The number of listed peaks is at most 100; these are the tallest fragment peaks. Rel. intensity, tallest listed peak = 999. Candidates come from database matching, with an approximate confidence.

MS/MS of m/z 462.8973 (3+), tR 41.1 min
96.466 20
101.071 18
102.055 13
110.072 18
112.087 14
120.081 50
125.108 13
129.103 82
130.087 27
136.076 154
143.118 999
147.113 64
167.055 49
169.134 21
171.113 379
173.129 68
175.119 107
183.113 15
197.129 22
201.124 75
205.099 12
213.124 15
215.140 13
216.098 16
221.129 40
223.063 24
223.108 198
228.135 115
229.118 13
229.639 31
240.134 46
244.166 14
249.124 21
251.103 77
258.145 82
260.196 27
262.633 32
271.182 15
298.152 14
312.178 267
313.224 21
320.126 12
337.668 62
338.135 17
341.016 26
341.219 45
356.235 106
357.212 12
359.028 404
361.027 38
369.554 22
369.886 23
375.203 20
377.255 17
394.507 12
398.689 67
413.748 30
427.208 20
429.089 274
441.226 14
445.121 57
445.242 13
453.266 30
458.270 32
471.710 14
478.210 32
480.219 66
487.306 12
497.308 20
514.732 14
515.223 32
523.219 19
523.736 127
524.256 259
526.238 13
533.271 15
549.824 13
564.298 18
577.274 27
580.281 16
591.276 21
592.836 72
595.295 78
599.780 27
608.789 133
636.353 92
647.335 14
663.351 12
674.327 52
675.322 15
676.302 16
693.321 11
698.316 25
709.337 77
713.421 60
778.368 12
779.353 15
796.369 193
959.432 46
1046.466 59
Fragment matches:
a(2)	143.118
b(2)	171.113
y(2)	312.178
y(4)	524.256
int(SY-CO)	223.108
y(7)	796.369
immonium Y	136.076
y(11)^2	608.789
y(9)^2	523.736
b(3)	228.135
y(1)	175.119
int(GLS)	258.145
y(5)	595.295
y(6)	709.337
int(SY)	251.103
int(LS)	201.124
int(LS-CO)	173.129
y(7)^2	398.689
y(8)^2	480.219
y(9)	1046.466
y(8)	959.432
int(GLS-H2O)	240.134
b(4)	341.219
y(4)^2	262.633
y(9)-NH3^2	515.223
y(11)-H2O^2	599.780
a(4)	313.224
y(3)	427.208
immonium H	110.072
int(SYS)	338.135
y(10)^2	580.281
int(LS-H2O)	183.113
y(8)-NH3^2	471.710
y(5)^2	298.152
y(9)-H2O^2	514.732
immonium R-NH3	112.087
y(7)-H2O	778.368
int(SYS-H2O)	320.126
int(VGLS)	357.212
y(3)-H2O^2	205.099
Top hit: AVGLSYSNAPDHR (secure)
Modifications: none
Elemental formula: C59H91N19O20
Calculated mass: 1385.6688 Da
Error: +0.9 ppm
Matched intensity: 63%
Bonds covered: 11 of 12
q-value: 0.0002
Precursor neutral mass: 1385.670 Da

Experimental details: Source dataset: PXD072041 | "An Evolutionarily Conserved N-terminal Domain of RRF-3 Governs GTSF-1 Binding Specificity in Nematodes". Species listed for the study: Caenorhabditis briggsae and Pristionchus pacificus. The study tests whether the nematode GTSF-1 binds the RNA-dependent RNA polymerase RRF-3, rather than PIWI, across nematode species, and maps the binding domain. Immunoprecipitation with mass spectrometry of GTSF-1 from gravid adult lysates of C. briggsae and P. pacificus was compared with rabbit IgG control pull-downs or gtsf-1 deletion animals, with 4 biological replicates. Experimental condition: material: whole animals (gravid adults); genotype: wild type; treatment: IgG control (rabbit IgG); time: adult; extract: immunoprecipitation. Proteolytic enzyme: trypsin. Mass spectrometer: Q Exactive Plus. Fragmentation method: HCD.